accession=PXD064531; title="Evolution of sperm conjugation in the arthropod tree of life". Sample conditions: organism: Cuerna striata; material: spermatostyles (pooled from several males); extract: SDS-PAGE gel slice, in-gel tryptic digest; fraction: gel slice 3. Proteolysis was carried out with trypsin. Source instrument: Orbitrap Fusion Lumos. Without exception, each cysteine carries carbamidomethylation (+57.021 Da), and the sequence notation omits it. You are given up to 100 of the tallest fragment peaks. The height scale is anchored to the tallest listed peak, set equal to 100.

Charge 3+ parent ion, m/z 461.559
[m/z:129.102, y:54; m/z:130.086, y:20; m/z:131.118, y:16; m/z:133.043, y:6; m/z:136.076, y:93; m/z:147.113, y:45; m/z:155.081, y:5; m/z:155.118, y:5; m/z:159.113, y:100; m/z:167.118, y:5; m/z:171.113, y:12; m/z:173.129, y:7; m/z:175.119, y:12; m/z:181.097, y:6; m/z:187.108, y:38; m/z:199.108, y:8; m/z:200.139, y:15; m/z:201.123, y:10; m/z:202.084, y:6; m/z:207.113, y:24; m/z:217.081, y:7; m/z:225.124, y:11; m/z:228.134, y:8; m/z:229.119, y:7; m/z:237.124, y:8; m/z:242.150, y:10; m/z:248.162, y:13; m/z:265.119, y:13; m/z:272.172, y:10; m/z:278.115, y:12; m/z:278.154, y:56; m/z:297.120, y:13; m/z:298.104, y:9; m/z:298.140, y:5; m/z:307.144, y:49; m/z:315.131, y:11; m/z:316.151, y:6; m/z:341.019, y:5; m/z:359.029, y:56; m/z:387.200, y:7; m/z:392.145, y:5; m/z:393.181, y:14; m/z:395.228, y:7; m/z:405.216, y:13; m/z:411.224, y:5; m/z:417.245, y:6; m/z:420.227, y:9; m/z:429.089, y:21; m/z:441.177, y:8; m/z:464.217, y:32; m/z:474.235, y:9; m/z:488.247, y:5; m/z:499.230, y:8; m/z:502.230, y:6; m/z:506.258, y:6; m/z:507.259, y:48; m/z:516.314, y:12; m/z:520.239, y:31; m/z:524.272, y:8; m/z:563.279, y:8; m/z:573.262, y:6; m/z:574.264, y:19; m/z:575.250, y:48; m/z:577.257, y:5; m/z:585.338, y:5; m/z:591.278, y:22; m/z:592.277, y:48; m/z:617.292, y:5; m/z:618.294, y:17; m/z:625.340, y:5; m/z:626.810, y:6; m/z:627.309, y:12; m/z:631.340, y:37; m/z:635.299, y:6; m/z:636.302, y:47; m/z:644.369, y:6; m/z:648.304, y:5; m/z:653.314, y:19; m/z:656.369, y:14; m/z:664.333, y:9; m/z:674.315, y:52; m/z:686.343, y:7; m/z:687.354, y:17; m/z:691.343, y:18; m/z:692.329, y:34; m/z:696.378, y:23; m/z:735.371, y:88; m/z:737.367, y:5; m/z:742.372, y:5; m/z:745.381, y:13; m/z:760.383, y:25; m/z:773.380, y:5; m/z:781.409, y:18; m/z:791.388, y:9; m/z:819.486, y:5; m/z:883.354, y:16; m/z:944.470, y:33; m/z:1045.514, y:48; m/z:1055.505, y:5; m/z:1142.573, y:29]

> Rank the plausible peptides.
KFEDATVQADMK
How sure: 99%

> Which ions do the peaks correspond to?
y1 147.113
y2 278.154
y3 393.181
y4 464.217
y5 592.277
y6 691.343
b3 405.216
b4 520.239
b5 591.278
b6 692.329
b7 791.388
y1-18 129.102
y1-17 130.086
y5-18 574.264
y5-17 575.250
b3-18 387.200
b4-18 502.230
b5-18 573.262
b6-18 674.315
b7-18 773.380
a5 563.279
a6 664.333
int(QAD) 315.131
int(FED) 392.145
Probably co-isolated: IQPTYKEEFTK/3 at m/z 461.91, with b2 242.150, y2 248.162, y3 395.228, y4 524.272, y5 653.314, y6 781.409, y7 944.470, y8 1045.514, y9 1142.573